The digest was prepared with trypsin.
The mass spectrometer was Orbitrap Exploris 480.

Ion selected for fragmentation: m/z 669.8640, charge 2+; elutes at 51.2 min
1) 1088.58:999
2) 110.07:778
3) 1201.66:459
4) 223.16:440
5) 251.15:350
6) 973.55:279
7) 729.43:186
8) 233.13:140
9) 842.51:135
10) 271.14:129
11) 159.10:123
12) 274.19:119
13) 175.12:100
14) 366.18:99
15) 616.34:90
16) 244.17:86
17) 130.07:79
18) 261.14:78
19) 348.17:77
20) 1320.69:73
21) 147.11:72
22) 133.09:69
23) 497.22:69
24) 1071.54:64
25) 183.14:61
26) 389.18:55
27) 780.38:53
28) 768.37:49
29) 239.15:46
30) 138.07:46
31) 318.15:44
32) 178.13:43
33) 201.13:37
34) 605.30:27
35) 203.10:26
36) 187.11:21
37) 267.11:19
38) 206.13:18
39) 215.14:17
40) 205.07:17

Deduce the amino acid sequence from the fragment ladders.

The 2+ precursor ion, m/z 669.8640, has neutral mass 1337.713 Da.

y ladder, read from the C-terminal end, beginning with water plus a proton (19.018):
y1 175.12: +156.10 = R
y2 274.19: +99.07 = V
y? 616.34: +342.15 = an unassigned stretch
y? 729.43: +113.09 = L/I
y? 842.51: +113.08 = L/I
y? 973.55: +131.04 = M
y? 1088.58: +115.03 = D
y? 1201.66: +113.08 = L/I
How far from the last y ion to MH+? 137.06 = H

Reading the b ions from the N-terminus, with a proton (1.007) as the start:
b2 251.15: +250.14 = a gap that fits H + L/I (order open)
b3 366.18: +115.03 = D
b4 497.22: +131.04 = M

That gives HLDMLL[gap 342.15]VR; these steps do not settle the rest. L stands for leucine or isoleucine, which have the same mass.

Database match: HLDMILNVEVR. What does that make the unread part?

NVE weighs 342.154, for the gap of 342.15.
Whole peptide: calculated 1337.713 Da, measured 1337.713.

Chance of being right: 99%
Ions assigned: {"110.07": "imm. H", "175.12": "y1", "223.16": "a2", "251.15": "b2", "274.19": "y2", "348.17": "b3-H2O", "366.18": "b3", "497.22": "b4", "616.34": "y5", "729.43": "y6", "842.51": "y7", "973.55": "y8", "1088.58": "y9", "1201.66": "y10"}